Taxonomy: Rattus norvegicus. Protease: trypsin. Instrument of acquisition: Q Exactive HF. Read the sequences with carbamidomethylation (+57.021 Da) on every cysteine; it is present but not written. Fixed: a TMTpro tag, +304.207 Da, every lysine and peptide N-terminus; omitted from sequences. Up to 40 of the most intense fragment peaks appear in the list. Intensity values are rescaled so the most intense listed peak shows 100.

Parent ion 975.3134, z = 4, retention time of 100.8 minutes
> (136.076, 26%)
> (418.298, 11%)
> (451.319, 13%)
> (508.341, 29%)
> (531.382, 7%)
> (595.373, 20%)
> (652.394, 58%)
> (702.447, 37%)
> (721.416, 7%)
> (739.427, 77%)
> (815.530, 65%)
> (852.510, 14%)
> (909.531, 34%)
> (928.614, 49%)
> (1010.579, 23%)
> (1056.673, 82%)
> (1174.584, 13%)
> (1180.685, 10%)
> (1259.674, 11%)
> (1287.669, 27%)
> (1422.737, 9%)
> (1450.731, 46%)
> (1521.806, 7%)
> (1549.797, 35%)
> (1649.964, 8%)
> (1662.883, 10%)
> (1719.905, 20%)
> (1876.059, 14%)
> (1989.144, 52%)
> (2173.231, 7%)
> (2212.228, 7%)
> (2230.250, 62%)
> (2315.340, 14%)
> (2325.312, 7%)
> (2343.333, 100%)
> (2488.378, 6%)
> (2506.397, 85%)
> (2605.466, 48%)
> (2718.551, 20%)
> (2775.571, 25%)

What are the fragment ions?
451.319 [y1 +K], 508.341 [y2 +G], 595.373 [y3 +S], 652.394 [y4 +G], 739.427 [y5 +S], 852.510 [y6 +I], 909.531 [y7 +G], 1010.579 [y8 +T], 1180.685 [y10 +GL], 418.298 [b1 +I], 531.382 [b2 +L], 702.447 [b4 +GN], 815.530 [b5 +L], 928.614 [b6 +L], 1056.673 [b7 +Q], 1649.964 [b12], 1876.059 [b14 +PE], 1989.144 [b15 +L], 2173.231 [b17 +PS], 2230.250 [b18 +G], 2343.333 [b19 +I], 2506.397 [b20 +Y], 2605.466 [b21 +V], 2718.551 [b22 +L], 2775.571 [b23 +G], 721.416 [y5-H2O], 2212.228 [b18-H2O], 2325.312 [b19-H2O], 2488.378 [b20-H2O], 2315.340 [a19], 136.076 [imm Y]

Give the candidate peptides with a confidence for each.
1. ILGNLLQPPNERPELPSGIYVLGLTGISGSGK | secure, 99%

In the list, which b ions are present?
b1, b2, b4, b5, b6, b7, b12, b14, b15, b17, b18, b19, b20, b21, b22 and b23.

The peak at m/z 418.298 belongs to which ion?
The peak at m/z 418.298 is assigned to b1, which represents the first residue (I), charge 1+.

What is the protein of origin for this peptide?
Bifunctional coenzyme A synthase (Coasy, Q5XIA5), residues 339 to 370.

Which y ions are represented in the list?
y1, y2, y3, y4, y5, y6, y7, y8 and y10.